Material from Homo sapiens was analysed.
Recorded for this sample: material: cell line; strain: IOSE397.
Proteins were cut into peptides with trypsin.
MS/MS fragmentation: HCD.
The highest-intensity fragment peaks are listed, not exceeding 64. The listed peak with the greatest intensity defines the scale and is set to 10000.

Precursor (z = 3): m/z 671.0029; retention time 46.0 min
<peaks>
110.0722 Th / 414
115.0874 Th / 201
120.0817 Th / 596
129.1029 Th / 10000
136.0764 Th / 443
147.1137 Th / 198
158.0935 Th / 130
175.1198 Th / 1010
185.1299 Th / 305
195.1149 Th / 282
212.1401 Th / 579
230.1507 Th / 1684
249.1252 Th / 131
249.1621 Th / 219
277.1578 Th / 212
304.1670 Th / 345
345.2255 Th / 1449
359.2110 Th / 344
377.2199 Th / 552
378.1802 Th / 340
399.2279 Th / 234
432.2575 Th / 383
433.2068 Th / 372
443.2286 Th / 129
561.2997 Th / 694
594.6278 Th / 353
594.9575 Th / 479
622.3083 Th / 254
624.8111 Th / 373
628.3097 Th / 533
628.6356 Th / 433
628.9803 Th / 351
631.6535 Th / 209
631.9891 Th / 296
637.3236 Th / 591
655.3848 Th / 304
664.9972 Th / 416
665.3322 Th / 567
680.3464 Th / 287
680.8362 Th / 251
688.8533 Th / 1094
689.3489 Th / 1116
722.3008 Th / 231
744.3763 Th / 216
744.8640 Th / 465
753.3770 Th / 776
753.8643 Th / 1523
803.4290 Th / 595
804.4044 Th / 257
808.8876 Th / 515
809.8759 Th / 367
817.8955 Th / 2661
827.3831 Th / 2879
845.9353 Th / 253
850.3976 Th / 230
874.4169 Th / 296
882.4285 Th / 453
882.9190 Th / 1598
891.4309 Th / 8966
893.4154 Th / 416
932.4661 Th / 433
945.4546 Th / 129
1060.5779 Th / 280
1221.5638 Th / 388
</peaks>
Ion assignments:
147.1137: y1
432.2575: y3
561.2997: y4
803.4290: y6
932.4661: y7
688.8533: y10^2
753.3770: y11^2
817.8955: y12^2
891.4309: y13^2
637.3236: y14^3
230.1507: b2
377.2199: b3
129.1029: y1-H2O
680.3464: y10-NH3^2
744.3763: y11-H2O^2
744.8640: y11-NH3^2
808.8876: y12-H2O^2
882.4285: y13-H2O^2
882.9190: y13-NH3^2
212.1401: b2-H2O
359.2110: b3-H2O
664.9972: p-H2O^3
665.3322: p-NH3^3
120.0817: F immonium
689.3489: y10^2 13C
First choice: TKFEEC[+57.0215]RKEIEEREK, probability 99%
Calculated monoisotopic mass: 2009.9840 Da; Explained intensity: 67%; Cleavages seen: 10 of 14; Source protein: Ran-specific GTPase-activating protein (RANBP1, P43487); Location: 153-167; Neutral mass: 2009.987 Da; Residues the ladder does not order: C6-K8, I10-E11, R13-E14